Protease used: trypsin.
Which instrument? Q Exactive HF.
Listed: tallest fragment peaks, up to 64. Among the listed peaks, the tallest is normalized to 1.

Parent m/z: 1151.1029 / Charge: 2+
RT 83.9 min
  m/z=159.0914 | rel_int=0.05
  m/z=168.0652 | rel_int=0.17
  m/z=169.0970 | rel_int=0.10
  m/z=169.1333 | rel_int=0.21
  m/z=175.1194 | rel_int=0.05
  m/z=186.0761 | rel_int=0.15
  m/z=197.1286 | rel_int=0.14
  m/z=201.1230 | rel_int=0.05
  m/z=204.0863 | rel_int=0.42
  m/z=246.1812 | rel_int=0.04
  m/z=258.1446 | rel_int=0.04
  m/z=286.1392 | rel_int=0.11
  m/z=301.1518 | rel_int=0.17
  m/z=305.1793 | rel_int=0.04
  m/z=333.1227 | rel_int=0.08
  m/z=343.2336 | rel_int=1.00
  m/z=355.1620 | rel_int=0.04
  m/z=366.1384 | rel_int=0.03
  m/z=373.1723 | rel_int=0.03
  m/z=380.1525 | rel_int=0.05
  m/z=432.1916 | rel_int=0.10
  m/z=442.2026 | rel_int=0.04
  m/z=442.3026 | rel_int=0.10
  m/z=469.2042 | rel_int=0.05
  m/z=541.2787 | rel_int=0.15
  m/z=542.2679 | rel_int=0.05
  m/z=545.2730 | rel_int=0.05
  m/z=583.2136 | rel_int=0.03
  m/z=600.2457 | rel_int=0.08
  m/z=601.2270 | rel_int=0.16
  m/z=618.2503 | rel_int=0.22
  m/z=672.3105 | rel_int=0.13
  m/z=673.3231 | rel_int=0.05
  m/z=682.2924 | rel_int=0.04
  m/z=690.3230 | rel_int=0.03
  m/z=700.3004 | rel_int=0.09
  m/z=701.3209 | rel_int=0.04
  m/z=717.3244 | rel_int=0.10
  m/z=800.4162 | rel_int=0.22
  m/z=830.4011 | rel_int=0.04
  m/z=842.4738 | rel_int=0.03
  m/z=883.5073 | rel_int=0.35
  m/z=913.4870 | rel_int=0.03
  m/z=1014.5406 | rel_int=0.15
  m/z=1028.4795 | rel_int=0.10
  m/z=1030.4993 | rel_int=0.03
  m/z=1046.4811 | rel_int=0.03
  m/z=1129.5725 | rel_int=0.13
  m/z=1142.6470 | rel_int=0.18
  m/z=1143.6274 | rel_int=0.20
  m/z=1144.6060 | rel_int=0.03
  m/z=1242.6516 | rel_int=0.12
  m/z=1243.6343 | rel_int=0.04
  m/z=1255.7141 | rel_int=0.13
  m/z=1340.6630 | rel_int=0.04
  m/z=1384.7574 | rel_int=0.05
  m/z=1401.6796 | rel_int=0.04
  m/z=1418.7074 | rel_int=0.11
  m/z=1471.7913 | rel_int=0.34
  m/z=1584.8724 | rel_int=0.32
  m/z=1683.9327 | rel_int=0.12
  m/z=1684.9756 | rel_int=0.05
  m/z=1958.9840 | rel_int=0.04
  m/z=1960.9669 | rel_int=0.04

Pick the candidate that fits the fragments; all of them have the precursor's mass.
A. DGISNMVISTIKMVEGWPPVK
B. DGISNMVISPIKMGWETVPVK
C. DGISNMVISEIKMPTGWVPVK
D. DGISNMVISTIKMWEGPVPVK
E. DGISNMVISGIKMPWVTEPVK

The answer is DGISNMVISEIKMPTGWVPVK, option C.

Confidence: almost certain, 99%
Annotated peaks: {"159.09": "imm(W)", "169.13": "int. VP-CO", "197.13": "int. VP", "201.12": "int. IS", "246.18": "y2", "258.14": "a3", "286.14": "b3", "333.12": "int. SNM", "343.23": "y3", "355.16": "b4-H2O", "373.17": "b4", "432.19": "int. SNMV", "442.30": "y4", "469.20": "b5-H2O", "541.28": "int. PTGWV", "600.25": "b6-H2O", "601.23": "b6-NH3", "618.25": "b6", "700.30": "b7-NH3", "717.32": "b7", "830.40": "b8", "842.47": "y15 2+", "883.51": "y8", "1014.54": "y9", "1028.48": "b10-H2O", "1046.48": "b10", "1142.65": "y10", "1255.71": "y11", "1384.76": "y12", "1401.68": "b13-NH3", "1418.71": "b13", "1471.79": "y13", "1584.87": "y14", "1683.93": "y15", "1958.98": "b18"}